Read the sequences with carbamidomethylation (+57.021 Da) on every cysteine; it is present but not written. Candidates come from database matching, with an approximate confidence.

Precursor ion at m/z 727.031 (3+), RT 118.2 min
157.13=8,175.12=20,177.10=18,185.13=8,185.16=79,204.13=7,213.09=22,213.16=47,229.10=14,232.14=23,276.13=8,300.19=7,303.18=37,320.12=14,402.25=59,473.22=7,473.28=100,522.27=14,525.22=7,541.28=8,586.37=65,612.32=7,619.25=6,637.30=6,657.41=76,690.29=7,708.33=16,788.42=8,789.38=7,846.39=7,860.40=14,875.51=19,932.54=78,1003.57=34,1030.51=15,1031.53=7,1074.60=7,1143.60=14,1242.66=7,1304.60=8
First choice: GDFPMAAGLASSAAGFAALAVAGR, 90%
Elemental formula: C96H151N27O29S
Monoisotopic mass: 2178.0892 Da
Bonds covered: 15 of 23
From protein: diphosphomevalonate decarboxylase (mvaD, Q1D2F0)
Protein's organism: Myxococcus xanthus
Order not fixed by the main ion series: G1-F3, P4-A6, G8-L9, A10-S12, F16-A17
Fragment ions: y1 = 175.12 | y2 = 232.14 | y3 = 303.18 | y4 = 402.25 | y5 = 473.28 | y6 = 586.37 | y7 = 657.41 | y9 = 875.51 | y10 = 932.54 | y11 = 1003.57 | y12 = 1074.60 | b3 = 320.12 | b6 = 619.25 | b7 = 690.29 | b9 = 860.40 | b15 = 1304.60 | int. LA-CO = 157.13 | int. LA = 185.13 | int. PM = 229.10 | int. AGF = 276.13 | int. PMAAGL = 541.28

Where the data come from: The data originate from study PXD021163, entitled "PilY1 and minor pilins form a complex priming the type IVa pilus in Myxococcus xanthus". The material is from Myxococcus xanthus DK 1622. Protease used: trypsin. MS used: Q Exactive.